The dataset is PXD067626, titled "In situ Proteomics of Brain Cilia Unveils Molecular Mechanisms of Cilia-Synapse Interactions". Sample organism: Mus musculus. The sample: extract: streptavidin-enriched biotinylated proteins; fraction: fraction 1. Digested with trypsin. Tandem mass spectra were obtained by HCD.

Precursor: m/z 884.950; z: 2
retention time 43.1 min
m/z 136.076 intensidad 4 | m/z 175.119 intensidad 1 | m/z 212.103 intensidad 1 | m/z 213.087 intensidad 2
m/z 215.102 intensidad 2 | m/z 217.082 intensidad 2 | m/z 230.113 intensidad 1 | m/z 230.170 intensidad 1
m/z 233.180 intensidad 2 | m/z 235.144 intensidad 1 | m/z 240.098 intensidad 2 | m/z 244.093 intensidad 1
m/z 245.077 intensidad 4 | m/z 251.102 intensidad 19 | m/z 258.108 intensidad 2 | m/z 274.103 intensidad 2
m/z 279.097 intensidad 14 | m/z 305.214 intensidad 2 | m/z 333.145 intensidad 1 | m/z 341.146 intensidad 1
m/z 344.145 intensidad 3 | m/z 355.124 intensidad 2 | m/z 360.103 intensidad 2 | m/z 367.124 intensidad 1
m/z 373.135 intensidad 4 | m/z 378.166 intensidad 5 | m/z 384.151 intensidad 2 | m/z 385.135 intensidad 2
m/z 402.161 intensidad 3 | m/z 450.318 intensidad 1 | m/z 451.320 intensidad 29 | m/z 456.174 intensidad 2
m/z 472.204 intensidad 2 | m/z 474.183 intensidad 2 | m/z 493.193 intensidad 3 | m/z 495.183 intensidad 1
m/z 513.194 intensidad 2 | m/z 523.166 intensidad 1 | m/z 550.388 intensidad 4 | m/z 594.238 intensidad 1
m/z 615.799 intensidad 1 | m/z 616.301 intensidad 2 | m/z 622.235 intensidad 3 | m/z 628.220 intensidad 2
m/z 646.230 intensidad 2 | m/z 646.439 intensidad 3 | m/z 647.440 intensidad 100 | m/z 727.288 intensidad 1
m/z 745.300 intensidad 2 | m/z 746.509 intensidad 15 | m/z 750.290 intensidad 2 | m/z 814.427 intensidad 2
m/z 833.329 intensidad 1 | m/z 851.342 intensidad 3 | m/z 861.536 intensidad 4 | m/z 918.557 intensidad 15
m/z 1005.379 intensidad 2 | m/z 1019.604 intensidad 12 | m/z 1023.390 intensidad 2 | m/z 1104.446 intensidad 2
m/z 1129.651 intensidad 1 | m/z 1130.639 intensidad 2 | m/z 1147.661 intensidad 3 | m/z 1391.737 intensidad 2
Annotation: 451.320 = y1 +K[TMTpro]; 550.388 = y2 +V; 647.440 = y3 +P; 746.509 = y4 +V; 861.536 = y5 +D; 918.557 = y6 +G; 1019.604 = y7 +T; 1147.661 = y8 +Q; 1391.737 = y10 +DE; 279.097 = b2 +DY; 378.166 = b3 +V; 493.193 = b4 +D; 622.235 = b5 +E; 750.290 = b6 +Q; 851.342 = b7 +T; 1023.390 = b9 +GD; 1129.651 = y8-H2O; 1130.639 = y8-NH3; 833.329 = b7-H2O; 1005.379 = b9-H2O; 1104.446 = b10-H2O; 251.102 = a2; 594.238 = a5; 212.103 = internal-QT-H2O; 215.102 = internal-VD; 217.082 = internal-DE-CO; 230.113 = internal-QT; 240.098 = internal-EQ-H2O; 245.077 = internal-DE; 258.108 = internal-EQ; 274.103 = internal-TGD; 344.145 = internal-VDE; 355.124 = internal-DEQ-H2O; 373.135 = internal-DEQ; 402.161 = internal-QTGD; 472.204 = internal-VDEQ; 474.183 = internal-DEQT; 136.076 = imm Y; 305.214 = tag ion
Proposed sequence: DYVDEQTGDVPVK[TMTpro] - 0.99
Formula: C71[13C]7H122N16[15N]2O28; Monoisotopic mass: 1767.8851 Da; Cleavages seen: 11 of 12; Protein: Syndetin (Vps50, Q8CI71); Location: 570-582; Neutral mass: 1767.885 Da; Stretches of unproven order: D1-Y2